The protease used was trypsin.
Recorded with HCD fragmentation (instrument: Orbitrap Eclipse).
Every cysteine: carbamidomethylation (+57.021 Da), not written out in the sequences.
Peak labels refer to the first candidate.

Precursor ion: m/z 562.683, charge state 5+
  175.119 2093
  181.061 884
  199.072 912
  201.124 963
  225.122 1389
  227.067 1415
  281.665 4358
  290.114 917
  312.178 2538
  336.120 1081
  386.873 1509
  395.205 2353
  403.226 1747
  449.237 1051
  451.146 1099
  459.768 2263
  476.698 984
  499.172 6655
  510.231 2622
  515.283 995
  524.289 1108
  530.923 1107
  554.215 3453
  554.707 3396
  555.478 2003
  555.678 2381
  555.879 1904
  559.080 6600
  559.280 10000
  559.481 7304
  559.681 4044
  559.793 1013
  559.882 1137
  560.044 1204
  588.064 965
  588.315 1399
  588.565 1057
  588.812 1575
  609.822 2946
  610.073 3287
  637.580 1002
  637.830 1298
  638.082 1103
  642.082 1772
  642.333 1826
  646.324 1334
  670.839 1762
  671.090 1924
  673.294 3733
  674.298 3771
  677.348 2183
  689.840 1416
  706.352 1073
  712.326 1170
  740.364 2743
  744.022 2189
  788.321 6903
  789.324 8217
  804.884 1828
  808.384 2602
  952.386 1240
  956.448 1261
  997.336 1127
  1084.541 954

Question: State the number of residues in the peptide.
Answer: Length: 23 residues.

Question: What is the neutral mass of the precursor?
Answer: With 1.00728 as the proton mass, (m/z − 1.00728) × 5 = 2808.379 Da.

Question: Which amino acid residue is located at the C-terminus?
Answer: Arginine, i.e. R.

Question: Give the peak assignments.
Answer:
175.12,y1 +R
312.18,y2 +H
449.24,y3 +H
225.12,y3 2+
281.67,y4 2+ +L
677.35,y5 +D
403.23,y6 2+ +K
459.77,y7 2+ +I
524.29,y8 2+ +E
588.81,y9 2+ +E
646.32,y10 2+ +D
689.84,y11 2+ +S
740.36,y12 2+ +T
804.88,y13 2+ +E
515.28,y8-H2O 2+
227.07,b2-H2O
712.33,b6-H2O
956.45,b8-H2O
1084.54,b9-H2O
808.38,b14-H2O 2+
559.08,prec-H2O 5+
559.28,prec-NH3 5+
559.48,prec-NH3 5+ M+1
559.68,prec-NH3 5+ M+2
559.88,prec-NH3 5+ M+3

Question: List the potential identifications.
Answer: EDESIRPFKVETSDEEIKDLHHR (0.99)
Looks chimeric with: DGYDYDGYR, charge 2, m/z 562.22; its peaks: b3 336.12, y3 395.21, b4 451.15, y4 510.23, y5 673.29, y6 788.32